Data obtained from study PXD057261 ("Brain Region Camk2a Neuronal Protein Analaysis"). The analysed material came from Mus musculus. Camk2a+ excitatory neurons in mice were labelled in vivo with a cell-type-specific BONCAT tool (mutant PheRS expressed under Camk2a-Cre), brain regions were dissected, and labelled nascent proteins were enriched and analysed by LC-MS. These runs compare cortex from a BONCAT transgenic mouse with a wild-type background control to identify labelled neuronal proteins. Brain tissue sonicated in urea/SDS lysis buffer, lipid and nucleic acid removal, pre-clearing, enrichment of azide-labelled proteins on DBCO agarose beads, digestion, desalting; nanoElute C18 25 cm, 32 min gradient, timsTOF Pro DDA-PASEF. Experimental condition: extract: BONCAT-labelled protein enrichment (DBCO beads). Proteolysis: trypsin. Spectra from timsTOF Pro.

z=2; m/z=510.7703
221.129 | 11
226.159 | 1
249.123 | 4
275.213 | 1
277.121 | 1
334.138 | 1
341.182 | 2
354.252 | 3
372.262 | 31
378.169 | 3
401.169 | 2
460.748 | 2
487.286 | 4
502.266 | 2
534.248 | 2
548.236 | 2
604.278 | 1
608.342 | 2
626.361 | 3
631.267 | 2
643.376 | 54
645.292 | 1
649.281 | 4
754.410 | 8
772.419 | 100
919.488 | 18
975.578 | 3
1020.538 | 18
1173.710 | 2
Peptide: TFEGVDPKK
How sure: 0.99
Mods: none; Molecular formula: C46H73N11O15; Calculated monoisotopic mass: 1019.5288 Da; Precursor error: -2.7 ppm; Explained intensity: 91%; Residues the ladder does not order: G4-V5, P7-K9
Explained peaks:
221.129 | 11 = a(2)
226.159 | 1 = none
249.123 | 4 = b(2)
275.213 | 1 = none
277.121 | 1 = none
334.138 | 1 = internal-FEG
341.182 | 2 = internal-DPK
354.252 | 3 = y(3)-H2O
372.262 | 31 = y(3)
378.169 | 3 = b(3)
401.169 | 2 = internal-EGVD
460.748 | 2 = none
487.286 | 4 = y(4)
502.266 | 2 = none
534.248 | 2 = none
548.236 | 2 = none
604.278 | 1 = none
608.342 | 2 = none
626.361 | 3 = none
631.267 | 2 = b(6)-H2O
643.376 | 54 = y(6)
645.292 | 1 = none
649.281 | 4 = b(6)
754.410 | 8 = y(7)-H2O
772.419 | 100 = y(7)
919.488 | 18 = y(8)
975.578 | 3 = none
1020.538 | 18 = prec
1173.710 | 2 = none